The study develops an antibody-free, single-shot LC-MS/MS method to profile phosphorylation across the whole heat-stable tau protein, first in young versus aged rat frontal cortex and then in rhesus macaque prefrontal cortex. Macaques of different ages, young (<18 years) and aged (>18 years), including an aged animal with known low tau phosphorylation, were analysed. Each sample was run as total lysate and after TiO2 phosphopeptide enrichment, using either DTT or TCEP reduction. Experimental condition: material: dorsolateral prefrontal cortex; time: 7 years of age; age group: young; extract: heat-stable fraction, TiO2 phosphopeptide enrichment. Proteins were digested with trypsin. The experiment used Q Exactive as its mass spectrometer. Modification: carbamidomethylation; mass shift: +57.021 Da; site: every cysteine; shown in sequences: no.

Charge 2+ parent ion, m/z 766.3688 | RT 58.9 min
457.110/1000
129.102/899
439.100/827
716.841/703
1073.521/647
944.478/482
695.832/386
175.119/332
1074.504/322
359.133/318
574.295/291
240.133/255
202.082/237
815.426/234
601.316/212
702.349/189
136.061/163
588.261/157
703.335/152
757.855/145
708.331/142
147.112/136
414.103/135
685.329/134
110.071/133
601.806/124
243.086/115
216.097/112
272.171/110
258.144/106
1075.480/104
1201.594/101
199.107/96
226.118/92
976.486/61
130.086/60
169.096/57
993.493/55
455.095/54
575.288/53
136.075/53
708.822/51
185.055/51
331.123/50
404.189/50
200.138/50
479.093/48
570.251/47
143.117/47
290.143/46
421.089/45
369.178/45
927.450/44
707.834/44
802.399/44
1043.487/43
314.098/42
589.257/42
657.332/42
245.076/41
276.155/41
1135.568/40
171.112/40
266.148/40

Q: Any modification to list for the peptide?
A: Yes, the peptide has deamidation on Q6.

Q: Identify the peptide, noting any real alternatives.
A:
- SNEKEQ(deam)LQGLNDR	fairly confident
- SNEKEQLQ(deam)GLNDR	doubtful
Same sequence; the site is what is uncertain.

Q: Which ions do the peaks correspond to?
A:
mz,ion
1073.521,y9
944.478,y8
175.119,y1
574.295,y5
202.082,b2
815.426,y7
601.316,y10²⁺
702.349,y6
588.261,b5
757.855,prec-NH3²⁺
685.329,y6-NH3
1201.594,y10
185.055,b2-NH3
331.123,b3
404.189,y3
570.251,b5-H2O
290.143,y2
927.450,y8-NH3
314.098,b3-NH3
657.332,y11-NH3²⁺

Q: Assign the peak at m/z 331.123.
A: The peak at m/z 331.123 is assigned to b3, which represents the first 3 residues (SNE), charge 1+.

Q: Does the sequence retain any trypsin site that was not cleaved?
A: 1 missed: after K4.

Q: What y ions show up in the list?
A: y1, y2, y3, y5, y6, y7, y8, y9 and y10.

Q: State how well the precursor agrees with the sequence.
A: The theoretical m/z is 766.3710, which gives an error of -2.8 ppm.